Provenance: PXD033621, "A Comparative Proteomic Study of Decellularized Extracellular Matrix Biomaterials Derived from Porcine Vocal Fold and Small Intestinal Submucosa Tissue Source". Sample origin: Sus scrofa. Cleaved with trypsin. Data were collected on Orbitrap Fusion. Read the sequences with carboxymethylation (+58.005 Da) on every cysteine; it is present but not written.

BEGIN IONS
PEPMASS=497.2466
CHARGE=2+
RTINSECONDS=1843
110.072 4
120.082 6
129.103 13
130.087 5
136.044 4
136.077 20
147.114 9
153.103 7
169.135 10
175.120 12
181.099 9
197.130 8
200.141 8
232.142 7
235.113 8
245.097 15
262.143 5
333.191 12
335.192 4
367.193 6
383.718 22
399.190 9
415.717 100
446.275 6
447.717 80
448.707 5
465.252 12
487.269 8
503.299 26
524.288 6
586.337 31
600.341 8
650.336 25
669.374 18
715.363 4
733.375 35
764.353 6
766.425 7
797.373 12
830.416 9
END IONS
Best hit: VPM[+15.9949]M[+15.9949]GITGR
Match confidence: 99%
Not ruled out: none close
Modified residues: oxidation on M3 and oxidation on M4 | Explained intensity: 65% | Cleavages seen: 8 of 8 | Order not shown by the fragments: none
Peak labels: 169.14 a2; 175.12 y1; 197.13 b2; 232.14 y2; 333.19 y3; 367.19 y7-CH4SO(2+); 399.19 y7(2+); 415.72 y8-CH4SO(2+); 446.28 y4; 447.72 y8(2+); 465.25 parent-CH4SO(2+); 503.30 y5; 586.34 y6-CH4SO; 650.34 y6; 733.38 y7-CH4SO; 797.37 y7